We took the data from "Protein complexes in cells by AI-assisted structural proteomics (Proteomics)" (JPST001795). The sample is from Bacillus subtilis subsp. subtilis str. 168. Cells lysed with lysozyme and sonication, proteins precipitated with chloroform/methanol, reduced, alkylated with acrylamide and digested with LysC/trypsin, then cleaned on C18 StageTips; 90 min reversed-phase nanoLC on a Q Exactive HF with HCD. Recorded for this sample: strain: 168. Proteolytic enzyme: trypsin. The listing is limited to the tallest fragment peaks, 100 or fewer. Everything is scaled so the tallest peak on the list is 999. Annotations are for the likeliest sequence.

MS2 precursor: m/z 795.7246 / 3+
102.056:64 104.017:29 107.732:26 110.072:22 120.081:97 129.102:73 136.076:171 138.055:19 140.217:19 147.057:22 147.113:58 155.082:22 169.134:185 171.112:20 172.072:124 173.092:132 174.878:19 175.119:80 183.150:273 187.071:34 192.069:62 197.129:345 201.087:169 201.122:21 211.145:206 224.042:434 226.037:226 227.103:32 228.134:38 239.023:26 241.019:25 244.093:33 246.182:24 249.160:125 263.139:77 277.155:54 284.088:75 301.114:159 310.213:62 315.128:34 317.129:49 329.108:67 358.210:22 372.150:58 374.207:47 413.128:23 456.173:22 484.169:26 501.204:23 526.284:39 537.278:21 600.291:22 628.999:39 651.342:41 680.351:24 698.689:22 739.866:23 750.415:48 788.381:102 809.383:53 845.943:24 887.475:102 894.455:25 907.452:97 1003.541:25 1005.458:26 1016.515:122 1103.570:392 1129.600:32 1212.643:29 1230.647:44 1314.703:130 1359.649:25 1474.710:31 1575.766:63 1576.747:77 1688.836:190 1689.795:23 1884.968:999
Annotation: 1884.97 = y16; 1688.84 = y14; 201.09 = b2; 301.11 = internal ENG; 173.09 = a2; 1016.52 = y8; 887.48 = y7; 788.38 = y13++; 120.08 = F immonium; 175.12 = y1; 102.06 = E immonium; 1575.77 = y13; 310.21 = internal PVI; 372.15 = b4; 809.38 = b15-H2O++; 750.42 = y6; 1230.65 = y10; 651.34 = y5; 526.28 = internal PVITD; 315.13 = b3; 1129.60 = y9; 1474.71 = y12; 1212.64 = y10-H2O; 484.17 = b5-NH3; 894.46 = y15++; 680.35 = y11++; 110.07 = H immonium
Candidates, best first:
1. AENGEPVITDETIEHVSELFR 0.99
Chemical formula: C103H161N27O38 | Calculated monoisotopic mass: 2384.1496 Da | Mass error: +1.0 ppm | Intensity explained: 41% | Backbone bonds with an ion: 16 of 20 | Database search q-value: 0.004 | Protein: Isoleucine--tRNA ligase (ileS, Q45477) | Taxon: Bacillus subtilis | Observed mass: 2384.152 Da | Specificity: one end was not made by the enzyme